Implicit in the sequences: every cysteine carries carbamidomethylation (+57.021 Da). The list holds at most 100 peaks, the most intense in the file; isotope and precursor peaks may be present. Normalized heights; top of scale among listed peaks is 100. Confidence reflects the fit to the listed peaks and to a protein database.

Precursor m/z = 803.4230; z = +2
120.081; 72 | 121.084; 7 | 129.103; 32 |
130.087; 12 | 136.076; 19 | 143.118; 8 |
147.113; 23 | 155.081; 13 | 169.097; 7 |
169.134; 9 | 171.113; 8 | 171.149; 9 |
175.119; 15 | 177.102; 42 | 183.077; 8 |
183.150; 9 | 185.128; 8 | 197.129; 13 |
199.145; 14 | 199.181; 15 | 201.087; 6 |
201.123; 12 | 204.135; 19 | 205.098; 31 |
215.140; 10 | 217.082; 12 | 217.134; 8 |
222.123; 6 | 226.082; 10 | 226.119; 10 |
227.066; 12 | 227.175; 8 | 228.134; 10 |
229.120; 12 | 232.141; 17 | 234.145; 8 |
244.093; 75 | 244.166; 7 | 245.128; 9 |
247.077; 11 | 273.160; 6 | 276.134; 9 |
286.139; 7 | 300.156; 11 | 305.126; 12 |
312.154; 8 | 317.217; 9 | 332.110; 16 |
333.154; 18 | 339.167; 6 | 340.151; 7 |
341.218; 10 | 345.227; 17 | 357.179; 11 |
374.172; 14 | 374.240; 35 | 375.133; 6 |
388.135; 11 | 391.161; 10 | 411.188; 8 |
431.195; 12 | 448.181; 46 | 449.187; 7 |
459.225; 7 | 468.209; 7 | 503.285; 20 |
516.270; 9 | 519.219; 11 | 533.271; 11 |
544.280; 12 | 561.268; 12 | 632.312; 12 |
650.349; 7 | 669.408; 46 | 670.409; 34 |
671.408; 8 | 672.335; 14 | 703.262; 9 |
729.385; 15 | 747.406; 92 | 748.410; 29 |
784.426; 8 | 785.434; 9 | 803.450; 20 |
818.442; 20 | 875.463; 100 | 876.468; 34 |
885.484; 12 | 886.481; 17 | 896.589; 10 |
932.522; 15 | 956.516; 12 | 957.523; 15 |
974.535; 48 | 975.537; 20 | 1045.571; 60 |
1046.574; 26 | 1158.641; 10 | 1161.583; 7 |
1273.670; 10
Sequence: GFQDIAVGAPFEGLGK, probability 99%
Modified residues: none | Calculated mass: 1604.8199 Da | From protein: Integrin alpha-3 (ITGA3, P26006) | Position in protein: 383-398 | Protein's organism: Homo sapiens | Observed mass: 1604.831 Da | Residues the ladder does not order: G1-F2
Fragment assignments: y1 = 147.113; y2 = 204.135; y3 = 317.217; y4 = 374.240; y5 = 503.285; y6 = 650.349; y7 = 747.406; y8 = 818.442; y9 = 875.463; y10 = 974.535; y11 = 1045.571; y12 = 1158.641; y13 = 1273.670; b2 = 205.098; b3 = 333.154; b4 = 448.181; b5 = 561.268; b6 = 632.312; y1-H2O = 129.103; y1-NH3 = 130.087; y7-H2O = 729.385; y10-H2O = 956.516; a2 = 177.102; a5 = 533.271; internal-AV-CO = 143.118; internal-AP = 169.097; internal-AV = 171.113; internal-IA = 185.128; internal-DI-CO = 201.123; internal-PF-CO = 217.134; internal-GAP = 226.119; internal-AVG = 228.134; internal-DI = 229.120; internal-QD = 244.093; internal-PF = 245.128; internal-FQ = 276.134; internal-DIA = 300.156; internal-IAVG = 341.218; internal-QDI = 357.179; internal-PFE = 374.172; internal-FQD = 391.161; internal-PFEG = 431.195; internal-PFEGL = 544.280; imm. F = 120.081; imm. F isotope = 121.084; b4 isotope = 449.187; y7 isotope = 748.410; y9 isotope = 876.468; y10 isotope = 975.537; y11 isotope = 1046.574

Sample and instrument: organism=Homo sapiens. Method used for fragmentation: HCD.